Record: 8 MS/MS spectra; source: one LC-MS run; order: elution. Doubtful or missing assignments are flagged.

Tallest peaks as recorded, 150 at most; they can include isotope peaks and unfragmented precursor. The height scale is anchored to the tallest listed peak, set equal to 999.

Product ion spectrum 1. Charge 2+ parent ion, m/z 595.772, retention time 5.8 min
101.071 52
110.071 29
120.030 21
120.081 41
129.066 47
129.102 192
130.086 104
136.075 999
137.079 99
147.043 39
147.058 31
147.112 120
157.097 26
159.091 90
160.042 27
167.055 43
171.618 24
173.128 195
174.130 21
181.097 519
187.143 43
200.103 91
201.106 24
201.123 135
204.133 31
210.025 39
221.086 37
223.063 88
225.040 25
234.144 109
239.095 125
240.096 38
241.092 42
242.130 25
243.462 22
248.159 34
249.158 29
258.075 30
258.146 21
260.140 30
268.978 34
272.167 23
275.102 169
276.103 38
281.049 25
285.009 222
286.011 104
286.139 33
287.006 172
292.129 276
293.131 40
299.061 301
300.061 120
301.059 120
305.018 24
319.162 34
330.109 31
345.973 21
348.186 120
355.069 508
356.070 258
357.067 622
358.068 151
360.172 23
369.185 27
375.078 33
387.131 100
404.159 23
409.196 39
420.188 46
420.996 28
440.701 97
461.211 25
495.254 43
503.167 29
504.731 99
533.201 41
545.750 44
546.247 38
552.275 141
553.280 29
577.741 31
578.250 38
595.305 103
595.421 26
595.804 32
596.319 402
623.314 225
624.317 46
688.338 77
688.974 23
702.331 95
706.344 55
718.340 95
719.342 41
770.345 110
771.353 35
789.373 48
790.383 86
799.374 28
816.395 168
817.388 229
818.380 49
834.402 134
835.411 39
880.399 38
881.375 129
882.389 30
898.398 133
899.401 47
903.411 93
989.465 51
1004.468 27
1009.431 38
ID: YQQM[Oxidation]AGFNSK at M+1
Conf.: confident
Lower-ranked matches: none
Peak annotations:
101.07  Imm-Q
120.08  Imm-F
129.10  y1-H2O
130.09  y1-NH3
136.08  Imm-Y
137.08  Imm-Y iso1
147.11  y1
234.14  y2
275.10  b2-NH3
276.10  b2-NH3 iso1
292.13  b2
293.13  b2 iso1
348.19  y3
404.16  internal QQM[Oxidation]
420.19  b3
440.70  y8-H2O 2+
495.25  y4
504.73  y9-H2O 2+
552.28  y5
553.28  y5 iso1
623.31  y6
624.32  y6 iso1
770.35  y7
771.35  y7 iso1
834.40  y8-CH4SO
835.41  y8-CH4SO iso1
880.40  y8-H2O
881.38  y8-NH3
898.40  y8
899.40  y8 iso1
1009.43  y9-NH3

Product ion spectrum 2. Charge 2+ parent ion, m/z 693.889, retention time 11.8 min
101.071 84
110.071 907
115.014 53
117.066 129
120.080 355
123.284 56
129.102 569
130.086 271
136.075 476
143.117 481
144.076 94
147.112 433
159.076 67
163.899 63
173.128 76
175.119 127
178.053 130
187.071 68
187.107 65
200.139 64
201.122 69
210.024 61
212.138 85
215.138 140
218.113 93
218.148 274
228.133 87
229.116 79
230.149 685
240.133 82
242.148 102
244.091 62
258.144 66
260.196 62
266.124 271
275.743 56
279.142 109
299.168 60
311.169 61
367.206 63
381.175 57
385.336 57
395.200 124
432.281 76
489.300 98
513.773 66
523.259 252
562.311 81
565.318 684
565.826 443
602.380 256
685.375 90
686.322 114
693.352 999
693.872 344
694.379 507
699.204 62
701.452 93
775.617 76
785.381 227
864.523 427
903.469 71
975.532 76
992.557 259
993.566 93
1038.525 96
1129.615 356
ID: [Carbamidomethyl]-SIHQYVLGTLAK
Conf.: likely
Lower-ranked matches: none
Peak annotations:
101.07  Imm-Q
110.07  Imm-H
117.07  a1
129.10  y1-H2O
130.09  y1-NH3
136.08  Imm-Y
147.11  y1
159.08  internal GT
200.14  y2-H2O
201.12  y2-NH3
215.14  internal TL
218.15  y2
230.15  a2
240.13  b2-H2O
258.14  b2
266.12  internal HQ
367.21  a3
395.20  b3
432.28  y4
489.30  y5
523.26  b4
565.32  y10 2+
602.38  y6
685.38  prec-NH3 2+
686.32  b5
701.45  y7
1038.53  b9-H2O

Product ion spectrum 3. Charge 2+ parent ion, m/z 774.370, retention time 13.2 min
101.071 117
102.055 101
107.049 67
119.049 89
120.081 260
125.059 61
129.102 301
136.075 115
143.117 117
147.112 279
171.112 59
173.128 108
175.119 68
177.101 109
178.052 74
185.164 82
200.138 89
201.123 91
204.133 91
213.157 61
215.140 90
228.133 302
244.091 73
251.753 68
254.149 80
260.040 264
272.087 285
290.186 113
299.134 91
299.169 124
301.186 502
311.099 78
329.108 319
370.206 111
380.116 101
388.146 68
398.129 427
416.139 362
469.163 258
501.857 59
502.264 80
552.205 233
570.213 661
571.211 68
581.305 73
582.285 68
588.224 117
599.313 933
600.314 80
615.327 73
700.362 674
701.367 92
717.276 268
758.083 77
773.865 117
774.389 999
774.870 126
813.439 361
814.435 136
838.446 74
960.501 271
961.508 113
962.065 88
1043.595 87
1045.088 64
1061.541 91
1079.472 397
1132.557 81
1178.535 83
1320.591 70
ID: [Formyl]-NEGSATFITPSNPGK
Conf.: probable
Lower-ranked matches: none
Peak annotations:
102.06  Imm-E
120.08  Imm-F
129.10  y1-H2O
147.11  y1
204.13  y2
215.14  internal IT
244.09  a2
272.09  b2
299.13  internal PSN
301.19  y3
311.10  b3-H2O
329.11  b3
388.15  a4
398.13  b4-H2O
416.14  b4
469.16  b5-H2O
502.26  y5
570.21  b6-H2O
571.21  b6-H2O iso1
581.31  y6-H2O
582.29  y6-NH3
588.22  b6
599.31  y6
600.31  y6 iso1
700.36  y7
701.37  y7 iso1
717.28  b7-H2O
813.44  y8

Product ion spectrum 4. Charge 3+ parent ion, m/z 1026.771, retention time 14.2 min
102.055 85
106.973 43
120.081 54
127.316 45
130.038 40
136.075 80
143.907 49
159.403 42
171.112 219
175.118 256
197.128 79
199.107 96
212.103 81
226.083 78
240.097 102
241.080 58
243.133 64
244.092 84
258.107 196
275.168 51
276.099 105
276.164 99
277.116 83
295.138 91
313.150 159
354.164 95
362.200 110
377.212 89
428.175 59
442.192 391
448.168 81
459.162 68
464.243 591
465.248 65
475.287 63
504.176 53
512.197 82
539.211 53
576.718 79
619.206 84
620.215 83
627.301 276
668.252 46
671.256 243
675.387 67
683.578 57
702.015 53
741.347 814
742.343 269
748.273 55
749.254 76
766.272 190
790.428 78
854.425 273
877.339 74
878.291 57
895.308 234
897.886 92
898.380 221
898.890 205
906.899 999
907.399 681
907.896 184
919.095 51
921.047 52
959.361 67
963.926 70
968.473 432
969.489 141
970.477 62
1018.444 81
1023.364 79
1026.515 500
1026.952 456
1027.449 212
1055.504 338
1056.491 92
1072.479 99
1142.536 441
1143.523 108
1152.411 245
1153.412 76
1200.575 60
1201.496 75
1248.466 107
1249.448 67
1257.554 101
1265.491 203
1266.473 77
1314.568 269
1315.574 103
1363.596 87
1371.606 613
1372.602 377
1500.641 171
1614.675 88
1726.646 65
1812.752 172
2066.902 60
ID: M[Oxidation]QNNDFEQELPTNEGGDSSNINYSTTR at M+1
Conf.: confident
Lower-ranked matches: none
Peak annotations:
102.06  Imm-E
120.08  Imm-F
136.08  Imm-Y
171.11  internal PT-CO
175.12  y1
199.11  internal PT
240.10  internal EQ-H2O
243.13  internal EL
244.09  internal NE
258.11  internal EQ
276.10  b2
276.16  y2
277.12  internal FE
295.14  internal PTN-H2O
313.15  internal PTN
377.21  y3
464.24  y4
465.25  y4 iso1
504.18  b4
619.21  b5
627.30  y5
741.35  y6
748.27  b6-H2O
749.25  b6-NH3
766.27  b6
854.43  y7
878.29  b7-NH3
895.31  b7
897.89  y17-H2O 2+
898.38  y17-NH3 2+
898.89  y17-NH3 2+ iso1
906.90  y17 2+
907.40  y17 2+ iso1
907.90  y17 2+ iso2
968.47  y8
1023.36  b8
1055.50  y9
1142.54  y10
1152.41  b9
1153.41  b9 iso1
1201.50  b10-CH4SO
1248.47  b10-NH3
1257.55  y11
1265.49  b10
1314.57  y12
1315.57  y12 iso1
1371.61  y13
1372.60  y13 iso1
1500.64  y14
1614.68  y15
1812.75  y17

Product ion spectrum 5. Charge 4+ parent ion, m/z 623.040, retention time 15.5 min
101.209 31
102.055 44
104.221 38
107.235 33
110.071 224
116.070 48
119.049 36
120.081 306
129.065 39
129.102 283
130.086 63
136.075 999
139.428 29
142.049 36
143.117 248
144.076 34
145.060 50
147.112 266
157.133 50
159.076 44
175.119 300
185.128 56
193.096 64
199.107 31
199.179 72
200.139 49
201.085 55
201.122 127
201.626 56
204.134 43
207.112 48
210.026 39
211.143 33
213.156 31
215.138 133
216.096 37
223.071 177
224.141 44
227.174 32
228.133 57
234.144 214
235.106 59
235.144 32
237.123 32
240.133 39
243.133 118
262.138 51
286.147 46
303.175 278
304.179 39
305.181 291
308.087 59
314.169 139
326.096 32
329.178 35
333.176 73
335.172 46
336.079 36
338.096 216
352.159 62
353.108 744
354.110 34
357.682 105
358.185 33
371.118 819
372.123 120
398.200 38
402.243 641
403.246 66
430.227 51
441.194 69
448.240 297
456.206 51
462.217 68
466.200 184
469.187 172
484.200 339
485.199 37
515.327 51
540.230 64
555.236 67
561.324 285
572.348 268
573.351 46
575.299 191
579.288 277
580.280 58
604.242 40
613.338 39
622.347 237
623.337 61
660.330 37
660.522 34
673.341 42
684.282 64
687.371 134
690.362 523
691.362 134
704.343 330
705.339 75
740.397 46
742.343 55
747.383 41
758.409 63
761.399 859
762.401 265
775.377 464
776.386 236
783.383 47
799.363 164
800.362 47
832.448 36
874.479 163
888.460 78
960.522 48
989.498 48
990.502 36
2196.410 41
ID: DVHNLYGYYYHM[Oxidation]ASADGLVQR at M+1
Conf.: confident
Lower-ranked matches: none
Peak annotations:
110.07  Imm-H
136.08  Imm-Y
175.12  y1
286.15  y2-NH3
303.18  y2
304.18  y2 iso1
352.16  b3
402.24  y3
403.25  y3 iso1
466.20  b4
515.33  y4
572.35  y5
573.35  y5 iso1
579.29  b5
687.37  y6
740.40  y7-H2O
742.34  b6
758.41  y7
799.36  b7
800.36  b7 iso1

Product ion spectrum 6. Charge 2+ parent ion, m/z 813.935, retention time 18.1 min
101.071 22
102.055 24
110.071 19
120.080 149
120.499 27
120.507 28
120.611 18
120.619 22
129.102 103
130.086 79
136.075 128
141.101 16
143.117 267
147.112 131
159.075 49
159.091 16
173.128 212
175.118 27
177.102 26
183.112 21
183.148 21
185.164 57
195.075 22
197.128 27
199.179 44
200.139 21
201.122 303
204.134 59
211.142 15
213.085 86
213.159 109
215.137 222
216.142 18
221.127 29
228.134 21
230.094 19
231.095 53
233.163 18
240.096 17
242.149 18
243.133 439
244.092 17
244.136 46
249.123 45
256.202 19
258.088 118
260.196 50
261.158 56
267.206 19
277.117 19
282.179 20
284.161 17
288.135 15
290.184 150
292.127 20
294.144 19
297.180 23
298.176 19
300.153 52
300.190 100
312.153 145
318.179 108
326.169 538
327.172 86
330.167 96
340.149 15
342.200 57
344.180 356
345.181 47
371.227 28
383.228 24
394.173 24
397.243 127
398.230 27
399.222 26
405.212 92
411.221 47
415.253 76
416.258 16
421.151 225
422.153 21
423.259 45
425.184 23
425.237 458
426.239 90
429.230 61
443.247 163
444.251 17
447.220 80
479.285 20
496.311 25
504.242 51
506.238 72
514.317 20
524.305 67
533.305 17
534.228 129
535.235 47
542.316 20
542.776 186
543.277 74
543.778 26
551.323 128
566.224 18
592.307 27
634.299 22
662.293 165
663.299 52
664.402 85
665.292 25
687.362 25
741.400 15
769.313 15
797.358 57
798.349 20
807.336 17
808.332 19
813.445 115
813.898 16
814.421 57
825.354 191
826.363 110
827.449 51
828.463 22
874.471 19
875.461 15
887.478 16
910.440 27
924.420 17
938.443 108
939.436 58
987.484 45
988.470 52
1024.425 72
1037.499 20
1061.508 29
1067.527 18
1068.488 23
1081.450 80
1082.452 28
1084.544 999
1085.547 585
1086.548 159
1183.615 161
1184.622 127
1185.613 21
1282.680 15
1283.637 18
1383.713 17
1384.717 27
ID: LETVVPC[Carbamidomethyl]YIQYIK at M+1
Conf.: confident
Lower-ranked matches: none
Peak annotations:
101.07  Imm-Q
102.06  Imm-E
129.10  y1-H2O
130.09  y1-NH3
136.08  Imm-Y
147.11  y1
173.13  internal TV-CO
183.11  internal TV-H2O
197.13  internal VP
201.12  internal TV
213.09  internal ET-H2O
215.14  a2
216.14  a2 iso1
230.09  internal PC[Carbamidomethyl]-CO
231.10  internal ET
242.15  internal IQ
243.13  b2
244.14  b2 iso1
258.09  internal PC[Carbamidomethyl]
260.20  y2
282.18  internal TVV-H2O
292.13  internal QY
300.19  internal TVV
312.15  internal ETV-H2O
326.17  b3-H2O
327.17  b3-H2O iso1
330.17  internal ETV
344.18  b3
345.18  b3 iso1
397.24  internal TVVP
405.21  internal YIQ
415.25  a4
416.26  a4 iso1
421.15  internal PC[Carbamidomethyl]Y
422.15  internal PC[Carbamidomethyl]Y iso1
423.26  y3
425.24  b4-H2O
426.24  b4-H2O iso1
429.23  internal ETVV
443.25  b4
444.25  b4 iso1
524.31  b5-H2O
533.31  y4-H2O
542.32  b5
542.78  y8 2+
543.28  y8 2+ iso1
543.78  y8 2+ iso2
592.31  y9 2+
662.29  internal PC[Carbamidomethyl]YIQ
663.30  internal PC[Carbamidomethyl]YIQ iso1
664.40  y5
825.35  internal PC[Carbamidomethyl]YIQY
826.36  internal PC[Carbamidomethyl]YIQY iso1
987.48  y7
1067.53  y8-NH3
1084.54  y8
1085.55  y8 iso1
1086.55  y8 iso2
1183.62  y9
1184.62  y9 iso1
1282.68  y10

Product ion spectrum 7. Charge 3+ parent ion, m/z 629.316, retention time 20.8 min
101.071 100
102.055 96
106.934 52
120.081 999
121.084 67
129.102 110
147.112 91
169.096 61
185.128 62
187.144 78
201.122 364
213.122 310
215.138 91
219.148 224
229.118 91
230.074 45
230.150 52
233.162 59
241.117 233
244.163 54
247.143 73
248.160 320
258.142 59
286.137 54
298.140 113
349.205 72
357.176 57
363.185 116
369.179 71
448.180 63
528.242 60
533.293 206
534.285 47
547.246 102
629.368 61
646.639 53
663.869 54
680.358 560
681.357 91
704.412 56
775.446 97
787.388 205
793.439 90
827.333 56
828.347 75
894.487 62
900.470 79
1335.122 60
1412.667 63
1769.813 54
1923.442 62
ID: VFDNAPAEFTIFAVDTK at M+1
Conf.: confident
Lower-ranked matches: none
Peak annotations:
102.06  Imm-E
120.08  Imm-F
121.08  Imm-F iso1
129.10  y1-H2O
147.11  y1
169.10  internal AP
187.14  internal TI-CO
215.14  internal TI
219.15  a2
230.07  internal DN
230.15  y2-H2O
247.14  b2
248.16  y2
258.14  y5-H2O 2+
286.14  internal AVD
298.14  internal PAE
363.19  y3
448.18  internal FDNA
533.29  y5
547.25  b5
680.36  y6
681.36  y6 iso1
793.44  y7
894.49  y8

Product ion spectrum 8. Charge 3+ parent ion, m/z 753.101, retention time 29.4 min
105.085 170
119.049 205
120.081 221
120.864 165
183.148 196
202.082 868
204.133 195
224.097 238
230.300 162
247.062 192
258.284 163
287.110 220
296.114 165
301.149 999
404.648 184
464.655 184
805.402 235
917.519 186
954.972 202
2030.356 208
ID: SNVLPIFTPISGIIDTIATVGK at M+1
Conf.: possible
Lower-ranked matches: none
Peak annotations:
120.08  Imm-F
202.08  b2
204.13  y2
301.15  b3
917.52  y9

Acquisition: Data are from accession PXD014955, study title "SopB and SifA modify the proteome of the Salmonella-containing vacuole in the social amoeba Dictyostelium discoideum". Species listed for the study: Dictyostelium discoideum and Salmonella enterica subsp. enterica serovar Typhimurium str. 14028S. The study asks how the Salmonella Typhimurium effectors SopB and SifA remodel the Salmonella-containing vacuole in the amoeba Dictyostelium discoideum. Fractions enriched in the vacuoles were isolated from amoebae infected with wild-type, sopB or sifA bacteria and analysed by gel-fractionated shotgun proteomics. Experimental condition: fraction: gel slice 3. Digestion of the proteins employed trypsin. Fragmentation: HCD; instrument: Q Exactive.